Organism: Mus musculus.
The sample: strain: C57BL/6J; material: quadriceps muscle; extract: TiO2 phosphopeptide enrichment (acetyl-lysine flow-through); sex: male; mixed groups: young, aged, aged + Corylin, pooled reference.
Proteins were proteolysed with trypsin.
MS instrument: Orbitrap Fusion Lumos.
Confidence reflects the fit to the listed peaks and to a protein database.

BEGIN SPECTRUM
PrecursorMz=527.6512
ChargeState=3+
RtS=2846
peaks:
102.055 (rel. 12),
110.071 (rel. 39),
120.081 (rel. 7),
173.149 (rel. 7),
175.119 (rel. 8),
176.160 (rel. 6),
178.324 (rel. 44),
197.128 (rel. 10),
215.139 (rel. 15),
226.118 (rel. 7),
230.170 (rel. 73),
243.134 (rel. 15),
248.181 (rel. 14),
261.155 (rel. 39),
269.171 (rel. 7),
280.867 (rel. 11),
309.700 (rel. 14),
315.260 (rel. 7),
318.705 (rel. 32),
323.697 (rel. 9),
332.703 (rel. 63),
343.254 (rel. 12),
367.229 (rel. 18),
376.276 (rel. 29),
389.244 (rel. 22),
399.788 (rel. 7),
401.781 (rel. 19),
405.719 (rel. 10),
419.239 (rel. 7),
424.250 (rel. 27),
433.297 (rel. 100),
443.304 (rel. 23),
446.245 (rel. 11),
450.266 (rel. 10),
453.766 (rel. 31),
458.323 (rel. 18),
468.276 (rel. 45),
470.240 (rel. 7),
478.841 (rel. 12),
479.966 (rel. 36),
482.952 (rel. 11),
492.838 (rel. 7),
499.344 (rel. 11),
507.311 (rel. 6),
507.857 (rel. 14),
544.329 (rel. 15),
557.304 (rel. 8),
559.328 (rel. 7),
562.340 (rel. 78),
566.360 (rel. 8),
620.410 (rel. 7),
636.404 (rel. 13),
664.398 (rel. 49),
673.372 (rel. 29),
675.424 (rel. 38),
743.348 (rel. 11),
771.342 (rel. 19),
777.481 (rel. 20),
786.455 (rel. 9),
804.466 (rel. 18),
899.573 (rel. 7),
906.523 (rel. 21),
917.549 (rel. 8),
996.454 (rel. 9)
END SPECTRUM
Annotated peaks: y1 +K[TMT6plex] = 376.276 | y2 +G = 433.297 | y3 +E = 562.340 | y4 +L = 675.424 | y5 +E = 804.466 | y6 +L = 917.549 | b1 +[TMT6plex]-H = 367.229 | b2 +T = 468.276 | b4 +PV = 664.398 | b4²⁺ = 332.703 | b5 +L = 777.481 | b5²⁺ = 389.244 | b6 +E = 906.523 | b6²⁺ = 453.766 | y3-H2O = 544.329 | y5-H2O = 786.455 | b2-H2O = 450.266 | b4-H2O²⁺ = 323.697 | a4 = 636.404 | internal PV = 197.128 | internal LE-CO = 215.139 | internal LE = 243.134 | Imm-E = 102.055 | Imm-H = 110.071 | tag ion = 230.170
Best match: [TMT6plex]-HTPVLELEGK[TMT6plex]
Assignment confidence: firm, 99%
PTMs: a TMT 6/10/11-plex tag on the N-terminus and a TMT 6/10/11-plex tag on K10
Formula: C66[13C]8H123N15[15N]2O20
Calculated monoisotopic mass: 1579.9339 Da
Explained intensity: 58%
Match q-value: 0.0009
From protein: Adenylyl cyclase-associated protein 2 (Cap2, Q9CYT6)
Position in protein: 320-329
Order not fixed by the main ion series: P3-V4